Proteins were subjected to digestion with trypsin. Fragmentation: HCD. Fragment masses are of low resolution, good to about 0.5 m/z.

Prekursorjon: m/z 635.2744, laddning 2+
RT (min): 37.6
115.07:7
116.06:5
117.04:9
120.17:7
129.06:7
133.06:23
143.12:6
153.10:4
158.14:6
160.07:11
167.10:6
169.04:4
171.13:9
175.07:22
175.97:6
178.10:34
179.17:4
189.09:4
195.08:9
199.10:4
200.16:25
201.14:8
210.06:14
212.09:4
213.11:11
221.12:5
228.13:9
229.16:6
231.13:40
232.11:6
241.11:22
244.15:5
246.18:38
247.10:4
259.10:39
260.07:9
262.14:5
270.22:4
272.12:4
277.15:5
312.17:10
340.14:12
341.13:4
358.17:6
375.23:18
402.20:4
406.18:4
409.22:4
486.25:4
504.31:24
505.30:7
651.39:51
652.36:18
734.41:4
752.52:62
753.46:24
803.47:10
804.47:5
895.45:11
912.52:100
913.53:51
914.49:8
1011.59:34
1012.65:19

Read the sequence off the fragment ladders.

Converting the precursor at m/z 635.2744 (2+) to neutral mass gives 1268.534 Da.

We read the y series from the C-terminus, starting from water plus a proton (19.018):
y1 175.07: +156.05 = R
y2 246.18: +71.11 = A
y3 375.23: +129.05 = E
y4 504.31: +129.08 = E
y5 651.39: +147.08 = F
y6 752.52: +101.13 = T
y7 912.52: +160.00 = C(+57.02)
y8 1011.59: +99.07 = V
MH+ - last y ion: 257.95 = tentatively E + E

The b series goes from the N-terminus, and its starting value is a proton (1.007):
b2 259.10: +258.09 = tentatively E + E
b(n) 895.45: +636.35 = residues left unassigned
Between the last b ion and the whole peptide (MH+ - H2O): 356.08 = residues left unassigned

Combined: <gap 258.09>VC(cam)TFEEAR. These steps give only the mass of each gap.

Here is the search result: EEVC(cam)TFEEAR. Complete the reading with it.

258.09: EE, 258.085 by calculation
Total: 1268.534 Da calculated, 1268.534 Da from the precursor.

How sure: 99%
What each peak is:
m/z 120.17: imm(F)
m/z 158.14: y1-17
m/z 175.07: y1
m/z 228.13: y2-18
m/z 231.13: a2
m/z 241.11: b2-18
m/z 246.18: y2
m/z 259.10: b2
m/z 340.14: b3-18
m/z 375.23: y3
m/z 486.25: y4-18
m/z 504.31: y4
m/z 505.30: y4 M+1
m/z 651.39: y5
m/z 652.36: y5 M+1
m/z 734.41: y6-18
m/z 752.52: y6
m/z 753.46: y6 M+1
m/z 895.45: b7
m/z 912.52: y7
m/z 913.53: y7 M+1
m/z 1011.59: y8
m/z 1012.65: y8 M+1